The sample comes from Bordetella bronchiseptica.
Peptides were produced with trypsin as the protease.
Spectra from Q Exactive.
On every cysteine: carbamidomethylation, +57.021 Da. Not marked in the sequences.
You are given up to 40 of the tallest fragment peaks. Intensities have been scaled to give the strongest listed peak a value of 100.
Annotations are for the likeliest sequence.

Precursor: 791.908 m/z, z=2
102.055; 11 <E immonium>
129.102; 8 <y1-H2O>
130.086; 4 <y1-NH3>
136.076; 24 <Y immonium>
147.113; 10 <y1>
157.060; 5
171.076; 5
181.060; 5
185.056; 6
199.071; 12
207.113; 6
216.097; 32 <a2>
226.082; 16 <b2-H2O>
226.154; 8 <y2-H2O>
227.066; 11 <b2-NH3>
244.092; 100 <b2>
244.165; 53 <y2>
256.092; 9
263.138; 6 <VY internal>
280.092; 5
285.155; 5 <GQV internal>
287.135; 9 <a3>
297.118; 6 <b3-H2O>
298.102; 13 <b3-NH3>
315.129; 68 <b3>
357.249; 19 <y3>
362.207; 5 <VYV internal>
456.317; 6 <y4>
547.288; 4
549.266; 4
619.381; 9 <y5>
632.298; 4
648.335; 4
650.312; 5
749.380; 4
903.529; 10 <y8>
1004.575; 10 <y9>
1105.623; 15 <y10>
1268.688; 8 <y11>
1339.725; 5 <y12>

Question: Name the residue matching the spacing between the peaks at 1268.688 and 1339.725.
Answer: The difference is 71.037, which corresponds to alanine (A), residue mass 71.037.

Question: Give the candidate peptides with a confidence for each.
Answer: NEAYTTGQVYVLPK
ID confidence: almost certain

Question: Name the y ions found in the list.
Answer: y1, y2, y3, y4, y5, y8, y9, y10, y11 and y12.

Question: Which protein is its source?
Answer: Adenosylhomocysteinase (ahcY, Q7WQX5), residues 415 to 428.

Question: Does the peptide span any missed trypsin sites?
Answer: It has none.

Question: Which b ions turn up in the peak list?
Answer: b2 and b3.